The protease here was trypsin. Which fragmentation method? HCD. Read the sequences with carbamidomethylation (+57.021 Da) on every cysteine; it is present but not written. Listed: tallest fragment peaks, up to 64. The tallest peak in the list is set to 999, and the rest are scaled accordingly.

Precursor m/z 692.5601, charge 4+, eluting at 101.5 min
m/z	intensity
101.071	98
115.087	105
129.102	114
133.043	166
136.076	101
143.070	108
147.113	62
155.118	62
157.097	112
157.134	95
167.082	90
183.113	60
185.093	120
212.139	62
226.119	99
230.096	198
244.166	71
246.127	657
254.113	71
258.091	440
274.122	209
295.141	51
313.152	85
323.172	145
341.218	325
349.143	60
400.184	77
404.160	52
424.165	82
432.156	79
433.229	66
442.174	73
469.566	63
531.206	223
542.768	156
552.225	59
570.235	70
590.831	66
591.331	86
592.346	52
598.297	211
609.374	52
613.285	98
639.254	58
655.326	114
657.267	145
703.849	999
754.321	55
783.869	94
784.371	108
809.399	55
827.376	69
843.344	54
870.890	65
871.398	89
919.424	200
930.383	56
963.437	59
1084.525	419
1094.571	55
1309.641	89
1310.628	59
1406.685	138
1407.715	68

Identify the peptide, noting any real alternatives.
CLPCPSQSPSSCPPQPCTKPCPPK [99%]

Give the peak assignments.
immonium Q (101.071), y1-H2O (129.102), a1 (133.043), y1 (147.113), PS-CO internal (157.097), PS-H2O internal (167.082), PS internal (185.093), PQ internal (226.119), PC-CO internal (230.096), y2 (244.166), a2 (246.127), PC internal (258.091), b2 (274.122), PSQ-H2O internal (295.141), PSQ internal (313.152), PPQ internal (323.172), y3 (341.218), PSQS internal (400.184), PSSC internal (432.156), PCPS internal (442.174), y12(3+) (469.566), b4 (531.206), y9(2+) (542.768), PCPSQ internal (570.235), y5 (598.297), y16(3+) (613.285), y11(2+) (655.326), PCPSQS internal (657.267), y12(2+) (703.849), y13(2+) (783.869), y13(2+) M+1 (784.371), y14(2+) (827.376), b7 (843.344), y15(2+) (870.890), y15(2+) M+1 (871.398), y16(2+) (919.424), b8 (930.383), y9 (1084.525), y11 (1309.641), y12 (1406.685)

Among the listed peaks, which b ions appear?
b2, b4, b7 and b8.

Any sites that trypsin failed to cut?
Zero missed sites.

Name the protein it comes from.
Late cornified envelope-like proline-rich protein 1 (LELP1, Q5T871), residues 58 to 81.

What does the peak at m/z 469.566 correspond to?
m/z 469.566 = y12(3+); the last 12 residues (PPQPCTKPCPPK), charge 3+.